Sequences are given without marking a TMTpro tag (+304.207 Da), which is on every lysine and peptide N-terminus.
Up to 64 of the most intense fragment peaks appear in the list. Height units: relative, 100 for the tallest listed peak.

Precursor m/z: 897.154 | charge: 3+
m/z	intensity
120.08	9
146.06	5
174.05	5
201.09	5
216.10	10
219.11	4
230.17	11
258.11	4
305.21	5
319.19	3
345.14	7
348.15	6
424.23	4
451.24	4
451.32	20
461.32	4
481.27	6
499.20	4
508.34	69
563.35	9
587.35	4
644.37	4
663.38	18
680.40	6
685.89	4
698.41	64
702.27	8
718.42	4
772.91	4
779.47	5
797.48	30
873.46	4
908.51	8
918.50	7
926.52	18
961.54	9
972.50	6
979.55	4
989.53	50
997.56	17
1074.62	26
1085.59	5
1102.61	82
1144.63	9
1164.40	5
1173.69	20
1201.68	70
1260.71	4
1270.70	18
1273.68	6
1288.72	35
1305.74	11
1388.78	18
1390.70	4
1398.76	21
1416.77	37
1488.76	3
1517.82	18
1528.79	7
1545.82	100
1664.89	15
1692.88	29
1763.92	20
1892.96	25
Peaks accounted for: [(120.08, "immonium F"), (201.09, "EA internal"), (216.10, "SQ internal"), (219.11, "FA internal"), (258.11, "QE internal"), (305.21, "tag ion"), (345.14, "SQE internal"), (348.15, "EFA internal"), (424.23, "b4++"), (451.24, "b5-NH3++"), (451.32, "y1"), (461.32, "b1"), (508.34, "y2"), (680.40, "y3-H2O"), (698.41, "y3"), (718.42, "b3"), (779.47, "y4-H2O"), (797.48, "y4"), (873.46, "b13-H2O++"), (908.51, "y5-H2O"), (918.50, "b5"), (926.52, "y5"), (961.54, "a6"), (972.50, "b6-NH3"), (979.55, "y6-H2O"), (989.53, "b6"), (997.56, "y6"), (1074.62, "a7"), (1085.59, "b7-NH3"), (1102.61, "b7"), (1144.63, "y7"), (1173.69, "a8"), (1201.68, "b8"), (1260.71, "a9"), (1270.70, "b9-H2O"), (1273.68, "y8"), (1288.72, "b9"), (1388.78, "a10"), (1398.76, "b10-H2O"), (1416.77, "b10"), (1488.76, "y10"), (1517.82, "a11"), (1528.79, "b11-NH3"), (1545.82, "b11"), (1664.89, "a12"), (1692.88, "b12"), (1763.92, "b13"), (1892.96, "b14")]
Rank 1: RQEEAALVSQEFAEVW(kyn)GK, strong, 90%
Modifications: oxidation to kynurenine on W16
Chemical formula: C107[13C]14H191N27[15N]4O37
Matched intensity: 90%
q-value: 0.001
Protein: Angiotensin-converting enzyme (Ace, P09470)
Location: 87-104
Protein's organism: Mus musculus
Measured neutral mass: 2688.440 Da

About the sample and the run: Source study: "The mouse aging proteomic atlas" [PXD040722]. Material from Mus musculus was analysed. The digest was prepared with trypsin. Measurements were performed with Orbitrap Fusion Lumos as the instrument.